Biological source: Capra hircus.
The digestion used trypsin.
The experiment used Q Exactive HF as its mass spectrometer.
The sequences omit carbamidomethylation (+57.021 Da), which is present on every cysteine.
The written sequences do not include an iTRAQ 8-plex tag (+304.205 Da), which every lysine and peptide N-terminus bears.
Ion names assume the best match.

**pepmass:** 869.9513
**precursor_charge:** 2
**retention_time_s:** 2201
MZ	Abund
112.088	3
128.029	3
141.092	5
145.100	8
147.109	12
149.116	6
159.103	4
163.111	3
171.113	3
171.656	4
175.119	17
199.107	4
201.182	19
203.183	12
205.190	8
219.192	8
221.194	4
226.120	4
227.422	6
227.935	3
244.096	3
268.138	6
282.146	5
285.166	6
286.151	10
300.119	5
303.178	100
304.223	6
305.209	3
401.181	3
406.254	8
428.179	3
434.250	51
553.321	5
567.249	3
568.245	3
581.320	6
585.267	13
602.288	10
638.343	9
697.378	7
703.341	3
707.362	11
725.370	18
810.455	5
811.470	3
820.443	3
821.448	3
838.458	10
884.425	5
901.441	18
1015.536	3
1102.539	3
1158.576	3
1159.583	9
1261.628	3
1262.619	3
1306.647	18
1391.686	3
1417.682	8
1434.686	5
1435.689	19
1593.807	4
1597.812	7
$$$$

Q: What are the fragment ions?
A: y_1 at 175.119, y_2 at 303.178, y_5 at 602.288, y_6 at 703.341, y_8 at 901.441, y_11 at 1158.576, b_1 at 434.250, b_2 at 581.320, b_3 at 638.343, b_4 at 725.370, b_5 at 838.458, y_2-H2O at 285.166, y_2-NH3 at 286.151, y_3-NH3 at 401.181, y_5-NH3 at 585.267, y_8-NH3 at 884.425, b_4-H2O at 707.362, b_5-H2O at 820.443, a_1 at 406.254, a_2 at 553.321, a_4 at 697.378, internal-PT-CO at 171.113, internal-PT at 199.107, internal-PSD at 300.119, internal-PSDQ at 428.179, imm R-NH3 at 112.088

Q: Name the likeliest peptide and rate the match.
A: EFGSLPTTPSDQR (secure)

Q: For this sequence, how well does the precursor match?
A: With a calculated m/z of 869.9493, the error comes to +2.3 ppm.